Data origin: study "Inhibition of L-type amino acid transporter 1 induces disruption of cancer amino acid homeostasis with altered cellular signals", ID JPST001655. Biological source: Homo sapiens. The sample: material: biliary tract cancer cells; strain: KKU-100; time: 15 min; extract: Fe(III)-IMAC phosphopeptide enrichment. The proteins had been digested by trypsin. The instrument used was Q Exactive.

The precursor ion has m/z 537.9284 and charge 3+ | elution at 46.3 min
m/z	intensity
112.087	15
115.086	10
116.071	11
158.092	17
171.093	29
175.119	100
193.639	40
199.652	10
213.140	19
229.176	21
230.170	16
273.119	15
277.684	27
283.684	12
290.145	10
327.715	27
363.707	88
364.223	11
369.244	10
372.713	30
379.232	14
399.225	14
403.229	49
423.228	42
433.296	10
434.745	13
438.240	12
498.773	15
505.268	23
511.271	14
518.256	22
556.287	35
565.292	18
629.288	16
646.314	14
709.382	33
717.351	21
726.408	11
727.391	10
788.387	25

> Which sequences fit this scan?
* [TMT6plex]-RVS[Phospho]GDAAQDLDR (confidence 0.99)

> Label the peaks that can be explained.
175.12 -> y1, 363.71 -> b5-H3PO4^2, 403.23 -> y3, 193.64 -> b1^2, 556.29 -> b9-H3PO4^2, 277.68 -> b3-H3PO4^2, 788.39 -> y7, 505.27 -> p-H3PO4^3, 518.26 -> y4, 717.35 -> y6, 158.09 -> y1-NH3, 629.29 -> y5-NH3, 230.17 -> cleaved tag, 273.12 -> y2-NH3, 112.09 -> R-NH3 immonium, 498.77 -> b8-H3PO4^2, 646.31 -> y5, 399.23 -> b6-H3PO4^2, 434.75 -> b7-H3PO4^2, 726.41 -> b5-H3PO4, 290.15 -> y2

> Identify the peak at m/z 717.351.
Peak at m/z 717.351, assigned y6: the last 6 residues (AQDLDR), charge 1+.